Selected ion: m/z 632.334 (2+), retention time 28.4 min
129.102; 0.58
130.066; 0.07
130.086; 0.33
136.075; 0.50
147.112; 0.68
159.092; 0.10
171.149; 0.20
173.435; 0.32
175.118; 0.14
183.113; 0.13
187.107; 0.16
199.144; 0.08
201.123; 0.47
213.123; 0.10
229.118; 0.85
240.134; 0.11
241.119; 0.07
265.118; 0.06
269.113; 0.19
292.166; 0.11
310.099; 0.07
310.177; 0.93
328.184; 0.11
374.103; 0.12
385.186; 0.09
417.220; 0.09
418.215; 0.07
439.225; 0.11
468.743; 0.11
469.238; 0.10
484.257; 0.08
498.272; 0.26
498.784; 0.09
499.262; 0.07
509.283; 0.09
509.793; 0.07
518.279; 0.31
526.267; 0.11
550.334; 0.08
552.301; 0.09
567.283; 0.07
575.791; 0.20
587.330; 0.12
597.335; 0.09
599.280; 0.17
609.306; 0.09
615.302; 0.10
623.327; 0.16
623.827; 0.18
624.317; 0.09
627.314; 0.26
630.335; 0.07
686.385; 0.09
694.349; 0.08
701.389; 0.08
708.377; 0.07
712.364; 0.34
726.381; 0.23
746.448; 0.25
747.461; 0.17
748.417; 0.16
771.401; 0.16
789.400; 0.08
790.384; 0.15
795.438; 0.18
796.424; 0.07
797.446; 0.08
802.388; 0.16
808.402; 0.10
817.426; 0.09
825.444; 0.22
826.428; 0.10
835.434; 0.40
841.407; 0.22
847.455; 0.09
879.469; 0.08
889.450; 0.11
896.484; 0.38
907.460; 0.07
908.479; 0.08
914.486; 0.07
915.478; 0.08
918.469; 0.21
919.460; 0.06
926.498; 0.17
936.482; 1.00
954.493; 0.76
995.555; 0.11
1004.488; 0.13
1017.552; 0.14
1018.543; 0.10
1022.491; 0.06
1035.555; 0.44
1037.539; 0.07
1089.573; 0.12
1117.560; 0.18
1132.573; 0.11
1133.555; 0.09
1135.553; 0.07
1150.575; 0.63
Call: (+26)-VNAGTDKEIYK (85%)
Backbone bonds with an ion: 7 of 10; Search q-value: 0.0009; Protein: Phage tail protein I (DNF10_00910, A0A323TXY7); Species: Fusobacterium nucleatum; Order not fixed by the main ion series: V1-N2, A3-G4, D6-K7
Peaks accounted for:
147.112,y1
310.177,y2
552.301,y4
795.438,y6
896.484,y7
240.134,b2
469.238,b5
712.364,b7
841.407,b8
954.493,b9
1117.560,b10
129.102,y1-H2O
130.086,y1-NH3
292.166,y2-H2O
694.349,b7-H2O
936.482,b9-H2O
468.743,b9-H2O++
926.498,a9
623.327,precursor-H2O++
623.827,precursor-NH3++
136.075,immonium Y

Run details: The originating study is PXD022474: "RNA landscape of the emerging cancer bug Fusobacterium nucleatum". The sample was obtained from Fusobacterium nucleatum subsp. nucleatum ATCC 23726. Experimental condition: strain: ATCC 23726. Digest: trypsin. Fragmentation: HCD; instrument: Orbitrap Fusion.